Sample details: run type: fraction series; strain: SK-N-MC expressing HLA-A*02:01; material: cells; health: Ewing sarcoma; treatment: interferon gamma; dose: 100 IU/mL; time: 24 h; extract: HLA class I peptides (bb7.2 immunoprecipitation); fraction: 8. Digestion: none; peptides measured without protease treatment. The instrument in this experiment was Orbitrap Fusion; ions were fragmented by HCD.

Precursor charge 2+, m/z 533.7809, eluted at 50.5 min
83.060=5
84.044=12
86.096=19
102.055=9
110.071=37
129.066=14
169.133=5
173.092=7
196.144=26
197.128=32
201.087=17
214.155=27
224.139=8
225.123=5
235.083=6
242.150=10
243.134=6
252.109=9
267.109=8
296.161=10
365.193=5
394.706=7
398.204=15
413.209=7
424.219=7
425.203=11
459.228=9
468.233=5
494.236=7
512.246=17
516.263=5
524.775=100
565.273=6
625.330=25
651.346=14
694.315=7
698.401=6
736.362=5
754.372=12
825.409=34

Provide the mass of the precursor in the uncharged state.
By the relation M = (m/z − 1.00728) × 2, M is 1065.547 Da.

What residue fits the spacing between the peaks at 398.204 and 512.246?
Observed difference: 114.042. Matching residue: asparagine (N). Residue mass: 114.043.

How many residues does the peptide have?
The peptide is 9 residues long.

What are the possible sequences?
QIAELNHEL
Match confidence: firm, 99%

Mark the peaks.
398.204  y3
512.246  y4
625.330  y5
754.372  y6
825.409  y7
413.209  y7^2+
242.150  b2
468.233  b8^2+
243.134  y2-H2O
494.236  y4-H2O
736.362  y6-H2O
224.139  b2-H2O
225.123  b2-NH3
296.161  b3-NH3
424.219  b4-H2O
425.203  b4-NH3
651.346  b6-H2O
394.706  b7-H2O^2+
459.228  b8-H2O^2+
214.155  a2
524.775  precursor-H2O^2+
173.092  int(AE-CO)
201.087  int(AE)
252.109  int(NH)
267.109  int(HE)
365.193  int(LNH)
84.044  immonium E-H2O
86.096  immonium L/I
102.055  immonium E
110.071  immonium H

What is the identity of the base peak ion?
m/z 524.775 is labelled precursor-H2O^2+, which refers to the whole peptide after loss of water.

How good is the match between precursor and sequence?
The theoretical value, m/z 533.7800, yields a relative error of +1.7 ppm.

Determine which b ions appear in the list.
b2 and b8.

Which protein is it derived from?
Ecotropic viral integration site 5 protein homolog (EVI5, O60447), residues 699 to 707.